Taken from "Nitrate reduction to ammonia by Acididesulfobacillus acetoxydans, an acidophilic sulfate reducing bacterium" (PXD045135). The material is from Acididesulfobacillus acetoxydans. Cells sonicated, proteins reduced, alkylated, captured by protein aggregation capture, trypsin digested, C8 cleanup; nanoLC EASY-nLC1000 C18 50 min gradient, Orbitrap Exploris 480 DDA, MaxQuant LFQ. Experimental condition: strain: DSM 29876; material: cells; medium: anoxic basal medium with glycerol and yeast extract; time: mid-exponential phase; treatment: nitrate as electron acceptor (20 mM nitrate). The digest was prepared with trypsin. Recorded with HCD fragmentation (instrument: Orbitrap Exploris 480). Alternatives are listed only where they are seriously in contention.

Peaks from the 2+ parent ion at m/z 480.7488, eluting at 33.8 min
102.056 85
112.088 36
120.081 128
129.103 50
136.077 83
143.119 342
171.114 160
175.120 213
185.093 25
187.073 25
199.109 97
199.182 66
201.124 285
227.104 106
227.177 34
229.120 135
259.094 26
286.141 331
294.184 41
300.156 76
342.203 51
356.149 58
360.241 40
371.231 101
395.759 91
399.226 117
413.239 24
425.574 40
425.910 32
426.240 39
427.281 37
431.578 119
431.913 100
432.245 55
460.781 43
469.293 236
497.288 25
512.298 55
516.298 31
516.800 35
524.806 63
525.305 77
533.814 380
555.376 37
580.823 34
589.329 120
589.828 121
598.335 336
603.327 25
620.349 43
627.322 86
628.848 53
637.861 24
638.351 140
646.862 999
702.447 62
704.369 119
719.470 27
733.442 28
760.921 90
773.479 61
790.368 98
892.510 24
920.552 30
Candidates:
  GLYDAFFK (prob. 85%)
Elemental formula: C48H65N9O12
Theoretical neutral mass: 959.4753 Da
Mass error: +8.1 ppm
Explained intensity: 15%
Bond coverage: 3 of 7
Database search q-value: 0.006
Organism: Acididesulfobacillus acetoxydans
Order not shown by the fragments: G1-L2, D4-F6, F7-K8
Explained peaks:
- 294.184: y2
- 627.322: y5
- 790.368: y6
- 171.114: b2
- 129.103: y1-H2O
- 143.119: a2
- 120.081: immonium F
- 136.077: immonium Y